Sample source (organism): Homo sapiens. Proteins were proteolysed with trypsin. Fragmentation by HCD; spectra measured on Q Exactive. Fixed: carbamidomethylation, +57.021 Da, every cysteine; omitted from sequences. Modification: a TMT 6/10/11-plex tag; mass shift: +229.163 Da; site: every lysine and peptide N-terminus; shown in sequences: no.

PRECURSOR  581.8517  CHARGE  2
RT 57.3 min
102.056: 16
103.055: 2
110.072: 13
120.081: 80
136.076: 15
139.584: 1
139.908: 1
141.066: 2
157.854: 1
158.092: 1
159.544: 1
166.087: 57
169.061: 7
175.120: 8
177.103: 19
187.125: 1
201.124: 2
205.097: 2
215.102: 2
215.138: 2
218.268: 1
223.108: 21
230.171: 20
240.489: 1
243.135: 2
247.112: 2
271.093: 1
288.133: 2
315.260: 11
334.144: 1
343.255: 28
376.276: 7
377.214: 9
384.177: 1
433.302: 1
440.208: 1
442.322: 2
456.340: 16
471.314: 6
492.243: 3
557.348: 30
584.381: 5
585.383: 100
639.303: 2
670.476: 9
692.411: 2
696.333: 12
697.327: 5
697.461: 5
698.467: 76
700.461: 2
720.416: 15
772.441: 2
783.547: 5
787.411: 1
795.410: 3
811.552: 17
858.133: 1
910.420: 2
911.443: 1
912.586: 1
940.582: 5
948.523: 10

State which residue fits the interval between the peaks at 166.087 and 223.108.
Difference 57.021, in line with glycine (G) (residue mass 57.021).

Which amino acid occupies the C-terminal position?
The residue is phenylalanine (F).

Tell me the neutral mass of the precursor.
1161.689 Da, obtained as 2 × (m/z − 1.00728).

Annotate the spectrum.
166.087 y1+ +F, 223.108 y2+ +G, 343.255 b1+ +L, 456.340 b2+ +L, 585.383 b3+ +E, 698.467 b4+ +L, 811.552 b5+ +I, 205.097 y2-H2O+, 334.144 y3-H2O+, 315.260 a1+, 670.476 a4+, 215.138 int(LE-CO), 243.135 int(LE), 102.056 Imm-E, 120.081 Imm-F, 230.171 intact tag

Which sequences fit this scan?
LLELIEGF
Estimated probability: 0.99

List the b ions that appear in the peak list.
b1, b2, b3, b4 and b5.